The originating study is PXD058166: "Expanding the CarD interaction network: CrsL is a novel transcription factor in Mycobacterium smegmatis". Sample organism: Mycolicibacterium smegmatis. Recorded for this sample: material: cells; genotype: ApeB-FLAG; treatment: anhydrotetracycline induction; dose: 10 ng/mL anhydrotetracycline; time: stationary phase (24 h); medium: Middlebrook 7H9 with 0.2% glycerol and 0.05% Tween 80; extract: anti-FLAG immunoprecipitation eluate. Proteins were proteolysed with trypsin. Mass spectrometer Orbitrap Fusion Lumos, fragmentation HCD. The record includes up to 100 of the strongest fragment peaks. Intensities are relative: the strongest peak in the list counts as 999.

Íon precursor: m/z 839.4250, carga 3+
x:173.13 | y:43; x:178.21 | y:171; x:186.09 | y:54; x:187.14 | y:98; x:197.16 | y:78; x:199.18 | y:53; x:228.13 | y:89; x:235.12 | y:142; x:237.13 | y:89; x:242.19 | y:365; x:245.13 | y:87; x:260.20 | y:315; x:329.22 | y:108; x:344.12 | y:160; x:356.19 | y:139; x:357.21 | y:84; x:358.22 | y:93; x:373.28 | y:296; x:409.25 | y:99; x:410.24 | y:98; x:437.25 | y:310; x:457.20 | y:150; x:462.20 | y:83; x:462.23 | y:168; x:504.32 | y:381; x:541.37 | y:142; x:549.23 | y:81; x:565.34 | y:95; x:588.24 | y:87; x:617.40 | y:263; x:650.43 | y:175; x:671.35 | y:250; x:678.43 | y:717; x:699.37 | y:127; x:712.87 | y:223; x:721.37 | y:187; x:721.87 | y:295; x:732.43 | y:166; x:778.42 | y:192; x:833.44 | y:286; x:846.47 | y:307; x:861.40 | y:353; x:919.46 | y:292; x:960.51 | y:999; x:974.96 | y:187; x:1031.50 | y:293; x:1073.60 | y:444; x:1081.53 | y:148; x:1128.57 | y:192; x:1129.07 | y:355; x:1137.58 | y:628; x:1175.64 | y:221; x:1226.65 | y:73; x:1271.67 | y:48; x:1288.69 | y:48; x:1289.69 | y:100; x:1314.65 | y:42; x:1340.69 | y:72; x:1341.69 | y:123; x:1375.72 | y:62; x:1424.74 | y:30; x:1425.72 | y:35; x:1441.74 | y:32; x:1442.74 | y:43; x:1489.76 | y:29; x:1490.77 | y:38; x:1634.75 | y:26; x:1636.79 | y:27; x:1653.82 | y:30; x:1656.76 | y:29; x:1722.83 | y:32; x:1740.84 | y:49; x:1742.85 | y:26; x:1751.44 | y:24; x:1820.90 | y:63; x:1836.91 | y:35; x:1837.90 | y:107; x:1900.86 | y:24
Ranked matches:
1) LGGQVLNLSGTDDASKQALADASER	highly likely, 90%
PTMs: none
Molecular formula: C103H174N32O41
Intensity explained: 17%
Bonds covered: 7 of 24
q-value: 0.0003
Organism: Mycolicibacterium smegmatis
Precursor neutral mass: 2515.253 Da
Labelled peaks:
228.13	b3
356.19	b4
437.25	b5-H2O
462.23	y4
861.40	y17++
974.96	y19++
1031.50	y20++
1137.58	b12-H2O
1634.75	y16